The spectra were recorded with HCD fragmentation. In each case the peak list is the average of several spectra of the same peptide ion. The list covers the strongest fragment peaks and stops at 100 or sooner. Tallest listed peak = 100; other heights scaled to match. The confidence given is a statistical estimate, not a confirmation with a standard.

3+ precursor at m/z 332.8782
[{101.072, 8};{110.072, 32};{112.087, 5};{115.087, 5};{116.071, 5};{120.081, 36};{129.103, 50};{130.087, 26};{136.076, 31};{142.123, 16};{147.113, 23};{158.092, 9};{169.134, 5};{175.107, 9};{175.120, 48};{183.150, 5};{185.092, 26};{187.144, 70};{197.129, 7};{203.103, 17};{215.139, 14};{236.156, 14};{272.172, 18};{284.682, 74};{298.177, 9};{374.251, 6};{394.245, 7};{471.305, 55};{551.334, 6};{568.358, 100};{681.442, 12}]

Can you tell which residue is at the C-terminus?
R (arginine).

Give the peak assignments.
m/z 175.120: y1
m/z 374.251: y3
m/z 471.305: y4
m/z 236.156: y4++
m/z 568.358: y5
m/z 284.682: y5++
m/z 681.442: y6
m/z 215.139: b2
m/z 158.092: y1-NH3
m/z 551.334: y5-NH3
m/z 197.129: b2-H2O
m/z 298.177: b3-H2O
m/z 187.144: a2
m/z 175.107: int TT-CO
m/z 185.092: int TT-H2O
m/z 203.103: int TT
m/z 394.245: int PPAK
m/z 112.087: imm(R-NH3)

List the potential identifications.
ITTLPPAKR
Confidence: firm

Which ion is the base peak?
m/z: 568.358 | Ion: y5 | Description: the last 5 residues (PPAKR), charge 1+

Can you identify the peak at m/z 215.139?
m/z 215.139 represents b2, namely the first 2 residues (IT), charge 1+.

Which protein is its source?
Fumarate reductase flavoprotein subunit (frdA, P00363), residues 571 to 579.

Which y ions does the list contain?
y1, y3, y4, y5 and y6.